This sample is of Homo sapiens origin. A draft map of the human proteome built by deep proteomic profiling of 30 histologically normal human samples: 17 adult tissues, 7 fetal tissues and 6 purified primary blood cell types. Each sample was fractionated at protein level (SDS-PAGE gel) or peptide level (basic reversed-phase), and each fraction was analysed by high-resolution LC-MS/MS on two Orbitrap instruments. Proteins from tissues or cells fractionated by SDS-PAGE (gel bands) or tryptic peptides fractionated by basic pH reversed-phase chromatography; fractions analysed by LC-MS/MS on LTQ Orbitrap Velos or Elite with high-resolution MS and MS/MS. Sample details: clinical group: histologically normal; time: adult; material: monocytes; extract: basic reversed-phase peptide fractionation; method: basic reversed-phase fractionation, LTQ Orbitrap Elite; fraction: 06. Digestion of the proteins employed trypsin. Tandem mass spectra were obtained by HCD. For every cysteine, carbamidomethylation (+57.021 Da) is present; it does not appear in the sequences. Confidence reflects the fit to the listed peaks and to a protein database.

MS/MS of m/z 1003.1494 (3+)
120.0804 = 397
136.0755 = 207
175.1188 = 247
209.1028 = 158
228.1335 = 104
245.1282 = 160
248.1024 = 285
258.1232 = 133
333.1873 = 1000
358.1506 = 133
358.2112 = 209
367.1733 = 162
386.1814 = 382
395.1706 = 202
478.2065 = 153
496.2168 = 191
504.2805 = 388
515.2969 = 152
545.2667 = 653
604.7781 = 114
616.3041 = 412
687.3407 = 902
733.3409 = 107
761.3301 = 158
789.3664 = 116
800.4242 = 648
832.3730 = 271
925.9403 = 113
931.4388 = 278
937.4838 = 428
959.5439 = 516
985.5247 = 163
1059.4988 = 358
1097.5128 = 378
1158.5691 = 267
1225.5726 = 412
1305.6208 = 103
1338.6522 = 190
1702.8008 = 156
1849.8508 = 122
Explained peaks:
y(1) +R: 175.1188
y(3) +GT: 333.1873
y(5) +PD: 545.2667
y(6) +A: 616.3041
y(7) +A: 687.3407
y(8) +L: 800.4242
y(9) +H: 937.4838
y(10) +C: 1097.5128
y(11) +Q: 1225.5726
y(12) +I: 1338.6522
y(15) +NSY: 1702.8008
y(16) +F: 1849.8508
b(2) +[Carbamyl]-GF: 248.1024
b(3) +F: 395.1706
b(4) +T: 496.2168
b(6) +QH: 761.3301
b(7) +A: 832.3730
b(8) +V: 931.4388
b(9) +Q: 1059.4988
b(10) +V: 1158.5691
y(11)-NH3++: 604.7781
b(4)-H2O: 478.2065
a(3): 367.1733
a(6): 733.3409
internal HA: 209.1028
internal VQ: 228.1335
imm. F: 120.0804
imm. Y: 136.0755
Hits:
- [Carbamyl]-GFFTQHAVQVFNSYIQCHLAAPDGTR 99%
PTMs: carbamylation on the N-terminus | Calculated monoisotopic mass: 3006.4195 Da | Intensity explained: 78% | Cleavages seen: 19 of 25 | Neutral mass: 3006.426 Da | Order taken from the database: G1-F2, Q5-H6, N12-Y14, P22-D23, G24-T25